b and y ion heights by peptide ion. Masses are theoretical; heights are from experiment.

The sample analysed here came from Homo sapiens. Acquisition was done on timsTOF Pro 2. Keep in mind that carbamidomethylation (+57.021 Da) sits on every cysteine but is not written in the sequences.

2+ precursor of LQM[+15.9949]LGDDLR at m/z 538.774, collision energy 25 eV
(288.203 51.4) [y2];(403.230 35.4) [y3];(502.269 47.9) [b4];(518.257 61.4) [y4];(559.291 45.0) [b5];(575.278 100.0) [y5];(674.318 16.8) [b6];(789.345 68.2) [b7];
(902.429 24.6) [b8]

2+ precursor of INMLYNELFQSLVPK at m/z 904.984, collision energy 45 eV
(244.166 92.2) [y2];(343.234 78.9) [y3];(359.175 100.0) [b3];(472.259 7.0) [b4];(543.350 80.5) [y5];(671.409 44.5) [y6];(749.365 96.9) [b6];(878.408 85.2) [b7];
(931.561 48.4) [y8];(1060.604 97.7) [y9];(1138.560 84.4) [b9];(1174.647 45.3) [y10];(1337.710 52.3) [y11];(1450.794 38.3) [y12]

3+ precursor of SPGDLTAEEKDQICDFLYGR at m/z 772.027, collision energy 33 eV
(465.711 100.0) [y7++];(571.272 91.7) [b6];(636.291 76.7) [b12++];(770.383 63.3) [y6];(771.352 45.8) [b8];(772.364 80.0) [y12++];(836.885 59.2) [y13++];(922.928 74.2) [y15++];
(930.414 36.7) [y7];(979.470 70.8) [y16++];(1036.983 65.0) [y17++];(1065.494 35.0) [y18++]

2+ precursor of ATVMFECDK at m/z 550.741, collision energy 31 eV
(262.140 24.9) [y2];(272.160 12.8) [b3];(403.201 17.7) [b4];(422.170 65.6) [y3];(550.269 11.2) [b5];(551.213 31.4) [y4];(698.281 100.0) [y5];(829.322 55.8) [y6];
(928.390 26.7) [y7];(1029.438 16.2) [y8]